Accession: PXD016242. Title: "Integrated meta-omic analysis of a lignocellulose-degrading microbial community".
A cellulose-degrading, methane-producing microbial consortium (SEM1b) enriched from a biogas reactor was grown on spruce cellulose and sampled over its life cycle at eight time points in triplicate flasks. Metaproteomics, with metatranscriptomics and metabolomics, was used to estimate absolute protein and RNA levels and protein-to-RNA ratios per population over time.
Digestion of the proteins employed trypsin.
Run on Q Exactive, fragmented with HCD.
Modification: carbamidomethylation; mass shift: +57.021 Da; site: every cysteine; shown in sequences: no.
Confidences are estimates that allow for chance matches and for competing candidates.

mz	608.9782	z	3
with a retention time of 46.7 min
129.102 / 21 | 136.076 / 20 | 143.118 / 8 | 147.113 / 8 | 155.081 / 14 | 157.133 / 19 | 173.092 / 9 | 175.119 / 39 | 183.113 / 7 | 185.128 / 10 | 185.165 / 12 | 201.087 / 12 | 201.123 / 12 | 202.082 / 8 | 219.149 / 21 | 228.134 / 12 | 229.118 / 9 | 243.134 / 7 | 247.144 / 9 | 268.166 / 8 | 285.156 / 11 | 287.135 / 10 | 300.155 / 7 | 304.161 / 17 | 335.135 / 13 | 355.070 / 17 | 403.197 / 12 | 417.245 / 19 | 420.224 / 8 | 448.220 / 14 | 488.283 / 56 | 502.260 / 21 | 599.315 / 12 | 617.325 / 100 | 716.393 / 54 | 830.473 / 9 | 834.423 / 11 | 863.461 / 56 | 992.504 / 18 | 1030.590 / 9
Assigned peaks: Y immonium = 136.076, AI-CO internal = 157.133, AE-CO internal = 173.092, y1 = 175.119, IS-H2O internal = 183.113, AI internal = 185.128, AE internal = 201.087, IS internal = 201.123, SN internal = 202.082, FV-CO internal = 219.149, b2 = 228.134, VE internal = 229.118, IE internal = 243.134, FV internal = 247.144, b3 = 285.156, y2-NH3 = 287.135, VEA internal = 300.155, y2 = 304.161, NGY internal = 335.135, y3 = 417.245, a4 = 420.224, b4 = 448.220, y4 = 488.283, y5-H2O = 599.315, y5 = 617.325, y6 = 716.393, y7 = 863.461, y8 = 992.504
Top candidate: LNGYISNAEFVEAIER [99%]
Mods: none; Formula: C81H125N21O27; Mass error: +4.0 ppm; Taxon: Acetivibrio thermocellus; Observed mass: 1823.913 Da; Stretches of unproven order: L1-N2, I5-A8